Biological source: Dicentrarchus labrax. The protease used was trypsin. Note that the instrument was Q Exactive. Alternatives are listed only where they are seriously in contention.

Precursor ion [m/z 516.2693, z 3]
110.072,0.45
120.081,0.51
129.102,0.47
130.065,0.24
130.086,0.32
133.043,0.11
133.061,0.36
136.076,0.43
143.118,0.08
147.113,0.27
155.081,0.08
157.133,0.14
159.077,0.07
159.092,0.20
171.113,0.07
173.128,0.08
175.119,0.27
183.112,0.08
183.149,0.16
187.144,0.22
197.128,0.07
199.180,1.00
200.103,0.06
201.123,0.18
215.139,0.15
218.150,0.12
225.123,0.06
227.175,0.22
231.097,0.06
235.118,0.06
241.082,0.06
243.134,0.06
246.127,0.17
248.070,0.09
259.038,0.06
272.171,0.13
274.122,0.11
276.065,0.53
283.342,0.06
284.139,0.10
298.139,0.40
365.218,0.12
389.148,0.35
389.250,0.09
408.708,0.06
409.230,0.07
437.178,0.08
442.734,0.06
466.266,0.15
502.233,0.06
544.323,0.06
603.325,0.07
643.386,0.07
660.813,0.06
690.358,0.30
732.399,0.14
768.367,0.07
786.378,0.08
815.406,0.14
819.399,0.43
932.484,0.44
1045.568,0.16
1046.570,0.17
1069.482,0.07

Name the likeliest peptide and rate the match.
LLDC(cam)LLESHTFAK (prob. 99%)

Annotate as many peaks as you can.
110.07 H immonium | 120.08 F immonium | 129.10 y1-H2O | 130.09 y1-NH3 | 133.04 C(cam) immonium | 147.11 y1 | 183.11 y3 2+ | 199.18 a2 | 201.12 y2-NH3 | 215.14 internal LE-CO | 218.15 y2 | 225.12 y4-NH3 2+ | 227.18 b2 | 243.13 internal LE | 246.13 internal C(cam)L-CO | 248.07 internal DC(cam)-CO | 274.12 internal C(cam)L | 276.07 internal DC(cam) | 365.22 y3 | 389.15 internal LDC(cam) | 466.27 y4 | 502.23 b4 | 603.33 y5 | 660.81 y11 2+ | 690.36 y6 | 819.40 y7 | 932.48 y8 | 1045.57 y9 | 1046.57 y9 M+1